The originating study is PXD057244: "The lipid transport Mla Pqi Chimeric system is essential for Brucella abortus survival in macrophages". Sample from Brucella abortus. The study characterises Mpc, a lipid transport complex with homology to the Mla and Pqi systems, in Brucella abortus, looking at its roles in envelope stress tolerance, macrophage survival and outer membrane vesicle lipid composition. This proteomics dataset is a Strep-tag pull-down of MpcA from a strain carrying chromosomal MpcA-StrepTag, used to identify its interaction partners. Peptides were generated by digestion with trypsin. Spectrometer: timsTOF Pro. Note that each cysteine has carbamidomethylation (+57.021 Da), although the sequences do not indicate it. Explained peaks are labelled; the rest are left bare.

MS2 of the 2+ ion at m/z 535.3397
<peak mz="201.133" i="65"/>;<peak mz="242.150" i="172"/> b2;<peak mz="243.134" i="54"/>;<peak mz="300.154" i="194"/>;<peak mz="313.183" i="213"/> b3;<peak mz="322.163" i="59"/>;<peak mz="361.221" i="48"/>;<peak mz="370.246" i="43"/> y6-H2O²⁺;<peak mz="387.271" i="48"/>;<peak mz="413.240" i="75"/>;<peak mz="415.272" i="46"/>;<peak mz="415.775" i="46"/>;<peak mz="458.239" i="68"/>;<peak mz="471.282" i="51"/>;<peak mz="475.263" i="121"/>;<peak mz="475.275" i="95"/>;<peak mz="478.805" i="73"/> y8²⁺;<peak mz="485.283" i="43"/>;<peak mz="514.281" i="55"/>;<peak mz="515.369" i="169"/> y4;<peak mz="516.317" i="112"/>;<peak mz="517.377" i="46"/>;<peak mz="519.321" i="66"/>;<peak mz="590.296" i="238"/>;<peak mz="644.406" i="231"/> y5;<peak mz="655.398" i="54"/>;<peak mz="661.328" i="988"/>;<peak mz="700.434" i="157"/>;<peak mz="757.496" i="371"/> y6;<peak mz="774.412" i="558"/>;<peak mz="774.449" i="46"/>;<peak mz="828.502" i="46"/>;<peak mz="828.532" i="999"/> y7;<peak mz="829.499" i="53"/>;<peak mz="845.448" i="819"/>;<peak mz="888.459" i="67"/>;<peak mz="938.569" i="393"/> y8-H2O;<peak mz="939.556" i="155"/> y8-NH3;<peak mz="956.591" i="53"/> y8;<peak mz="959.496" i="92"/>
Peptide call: LQAIEIVRK
P(correct): 99%
Modified residues: none; Elemental formula: C48H88N14O13; Error: -0.6 ppm; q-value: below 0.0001; Protein: Excinuclease ABC subunit A (BruAb1_0841, Q57DS6); Protein positions: 129-137; Taxon: Brucella abortus; Precursor neutral mass: 1068.665 Da